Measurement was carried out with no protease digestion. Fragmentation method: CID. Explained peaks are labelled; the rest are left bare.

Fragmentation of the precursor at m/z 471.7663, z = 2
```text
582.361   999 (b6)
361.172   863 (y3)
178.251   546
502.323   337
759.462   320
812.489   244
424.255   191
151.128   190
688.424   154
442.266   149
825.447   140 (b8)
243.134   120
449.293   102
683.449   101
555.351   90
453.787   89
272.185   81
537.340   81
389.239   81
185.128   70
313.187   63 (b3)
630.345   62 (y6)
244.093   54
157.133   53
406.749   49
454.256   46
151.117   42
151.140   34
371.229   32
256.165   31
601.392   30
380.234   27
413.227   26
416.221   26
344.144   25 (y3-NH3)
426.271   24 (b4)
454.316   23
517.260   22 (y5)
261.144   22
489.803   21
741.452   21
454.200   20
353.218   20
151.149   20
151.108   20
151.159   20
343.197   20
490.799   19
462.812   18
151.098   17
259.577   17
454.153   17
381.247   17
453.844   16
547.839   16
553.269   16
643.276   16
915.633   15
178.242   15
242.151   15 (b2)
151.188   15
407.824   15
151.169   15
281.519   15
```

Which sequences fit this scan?
QLAIGVNEV, 98%
Further peaks fit a co-eluting peptide: ALASVIKEL [z=2] - 185.128 b2, 256.165 b3, 261.144 y2, 343.197 b4, 389.239 y3, 442.266 b5, 502.323 y4, 555.351 b6, 601.392 y5, 683.449 b7, 688.424 y6, 759.462 y7, 812.489 b8